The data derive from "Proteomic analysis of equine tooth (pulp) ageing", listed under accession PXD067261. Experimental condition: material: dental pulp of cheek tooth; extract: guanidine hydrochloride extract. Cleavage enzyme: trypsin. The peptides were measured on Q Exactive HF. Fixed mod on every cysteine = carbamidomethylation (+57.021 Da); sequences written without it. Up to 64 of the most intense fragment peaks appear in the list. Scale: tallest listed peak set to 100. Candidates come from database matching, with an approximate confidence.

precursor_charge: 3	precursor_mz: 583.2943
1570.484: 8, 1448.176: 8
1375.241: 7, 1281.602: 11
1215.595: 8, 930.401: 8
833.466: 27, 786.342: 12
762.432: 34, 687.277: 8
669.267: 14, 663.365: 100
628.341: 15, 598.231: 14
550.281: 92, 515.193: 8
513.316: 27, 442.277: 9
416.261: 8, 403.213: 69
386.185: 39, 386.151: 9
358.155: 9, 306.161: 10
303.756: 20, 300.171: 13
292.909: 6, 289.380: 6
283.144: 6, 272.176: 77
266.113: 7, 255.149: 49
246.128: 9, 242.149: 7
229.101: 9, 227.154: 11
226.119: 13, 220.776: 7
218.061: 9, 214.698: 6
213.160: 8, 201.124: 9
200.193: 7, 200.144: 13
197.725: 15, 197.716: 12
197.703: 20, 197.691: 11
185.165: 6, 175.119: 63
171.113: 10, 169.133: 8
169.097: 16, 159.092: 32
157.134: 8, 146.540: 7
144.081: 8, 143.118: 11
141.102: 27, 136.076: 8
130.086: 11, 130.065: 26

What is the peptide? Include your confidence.
WLPAGCETAVLFPMR - almost certain

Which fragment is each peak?
141.10,int(PA-CO)
143.12,int(AV-CO)
159.09,immonium W
169.10,int(PA)
171.11,int(AV)
175.12,y(1)
185.17,int(VL-CO)
213.16,int(VL)
218.06,int(GC)
226.12,int(PAG)
229.10,int(PM)
272.18,a(2)
300.17,b(2)
306.16,y(2)
386.15,int(PAGC)
386.19,y(3)-NH3
403.21,y(3)
515.19,int(PAGCE)
550.28,y(4)
663.37,y(5)
762.43,y(6)
833.47,y(7)

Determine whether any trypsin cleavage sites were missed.
Zero missed sites.

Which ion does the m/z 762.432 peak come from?
m/z 762.432 is due to y(6), that is, the last 6 residues (VLFPMR), charge 1+.

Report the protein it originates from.
Pentraxin-related protein PTX3 (PTX3, A0A9L0S9C2), residues 160 to 174.

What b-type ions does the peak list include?
b2.